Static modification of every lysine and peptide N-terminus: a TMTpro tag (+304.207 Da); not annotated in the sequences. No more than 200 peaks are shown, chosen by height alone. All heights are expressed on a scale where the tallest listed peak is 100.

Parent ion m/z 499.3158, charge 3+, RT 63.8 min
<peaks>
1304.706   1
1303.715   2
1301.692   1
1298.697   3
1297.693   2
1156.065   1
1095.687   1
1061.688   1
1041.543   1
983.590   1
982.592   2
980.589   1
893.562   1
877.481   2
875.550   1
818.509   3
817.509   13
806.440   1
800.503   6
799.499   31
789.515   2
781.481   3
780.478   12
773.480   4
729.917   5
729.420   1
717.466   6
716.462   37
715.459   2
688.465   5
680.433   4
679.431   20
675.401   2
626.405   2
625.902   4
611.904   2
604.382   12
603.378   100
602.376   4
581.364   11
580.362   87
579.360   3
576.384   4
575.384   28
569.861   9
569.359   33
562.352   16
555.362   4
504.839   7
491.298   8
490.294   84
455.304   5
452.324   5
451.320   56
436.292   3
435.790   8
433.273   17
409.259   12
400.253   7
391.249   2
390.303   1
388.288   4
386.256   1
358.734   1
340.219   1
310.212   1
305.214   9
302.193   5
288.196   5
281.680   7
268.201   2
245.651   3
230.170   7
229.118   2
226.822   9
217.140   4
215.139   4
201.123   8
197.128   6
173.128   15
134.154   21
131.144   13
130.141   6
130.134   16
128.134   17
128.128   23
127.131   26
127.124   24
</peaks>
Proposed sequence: QGLLTVEK
Certainty: secure, 99%
Formula: C55[13C]14H120N12[15N]4O19 | Theoretical neutral mass: 1494.9267 Da | Precursor mass error: -0.7 ppm | Share of listed intensity explained: 81% | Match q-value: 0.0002 | Measured neutral mass: 1494.926 Da
Ion assignments: 603.378: b3 | 580.362: y2 | 490.294: b2 | 451.320: y1 | 716.462: b4 | 799.499: b5-H2O | 575.384: a3 | 127.131: tag reporter | 127.124: tag reporter | 128.128: tag reporter | 134.154: tag reporter | 679.431: y3 | 128.134: tag reporter | 433.273: b1 | 562.352: y2-H2O | 130.134: tag reporter | 173.128: int TV-CO | 817.509: b5 | 131.144: tag reporter | 780.478: y4 | 604.382: b3 isotope | 581.364: y2 isotope | 305.214: intact tag | 201.123: int TV | 491.298: b2 isotope | 281.680: y2-H2O++ | 800.503: b5-H2O isotope | 717.466: b4 isotope | 197.128: int LT-H2O | 130.141: tag reporter | 688.465: a4 | 452.324: y1 isotope | 680.433: y3 isotope | 576.384: a3 isotope | 215.139: int LT | 818.509: b5 isotope | 781.481: y4 isotope | 229.118: int VE | 789.515: a5 | 893.562: y5 | 875.550: y5-H2O | 340.219: y3++

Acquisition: Peptides were generated by digestion with trypsin. The mass spectrometer used for acquisition was Orbitrap Fusion Lumos.